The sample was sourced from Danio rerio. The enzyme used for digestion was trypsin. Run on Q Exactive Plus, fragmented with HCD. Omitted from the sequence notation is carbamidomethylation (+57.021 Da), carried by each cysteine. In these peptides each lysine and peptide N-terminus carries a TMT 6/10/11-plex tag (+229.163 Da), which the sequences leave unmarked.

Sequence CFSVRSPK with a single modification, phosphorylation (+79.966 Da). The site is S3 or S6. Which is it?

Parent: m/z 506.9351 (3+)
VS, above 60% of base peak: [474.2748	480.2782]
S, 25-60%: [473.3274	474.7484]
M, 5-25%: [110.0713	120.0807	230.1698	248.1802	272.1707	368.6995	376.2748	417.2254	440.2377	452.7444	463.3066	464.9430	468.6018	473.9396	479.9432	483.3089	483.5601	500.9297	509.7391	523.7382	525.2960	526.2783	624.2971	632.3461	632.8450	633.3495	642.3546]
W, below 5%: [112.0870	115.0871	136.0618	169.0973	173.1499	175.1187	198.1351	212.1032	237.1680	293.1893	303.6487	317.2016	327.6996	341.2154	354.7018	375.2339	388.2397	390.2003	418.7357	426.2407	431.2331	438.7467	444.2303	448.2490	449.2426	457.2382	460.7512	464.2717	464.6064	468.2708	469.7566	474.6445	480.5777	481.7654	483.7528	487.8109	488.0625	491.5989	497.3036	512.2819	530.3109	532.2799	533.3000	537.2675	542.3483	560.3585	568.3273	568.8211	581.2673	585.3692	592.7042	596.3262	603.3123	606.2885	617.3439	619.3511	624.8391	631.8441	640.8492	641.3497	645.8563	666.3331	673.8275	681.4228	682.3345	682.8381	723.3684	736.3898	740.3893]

CFSVRS(ph)PK, modified at S6. It is S6, and not S3, that fits b5(2+) at 440.2377, b3 at 624.2971 and b4 at 723.3684.

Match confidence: 98%
Peak identities: imm R-NH3 = 112.0870 | imm F = 120.0807 | intact tag = 230.1698 | y2(2+) = 237.1680 | y1 = 376.2748 | b1 = 390.2003 | b5-H2O(2+) = 431.2331 | b5(2+) = 440.2377 | y5(2+) = 448.2490 | y2 = 473.3274 | precursor-H3PO4(3+) = 474.2748 | b6-H3PO4(2+) = 474.7484 | precursor-H2O(3+) = 500.9297 | b6(2+) = 523.7382 | b2 = 537.2675 | y3-H3PO4 = 542.3483 | b3-H2O = 606.2885 | b3 = 624.2971 | b4 = 723.3684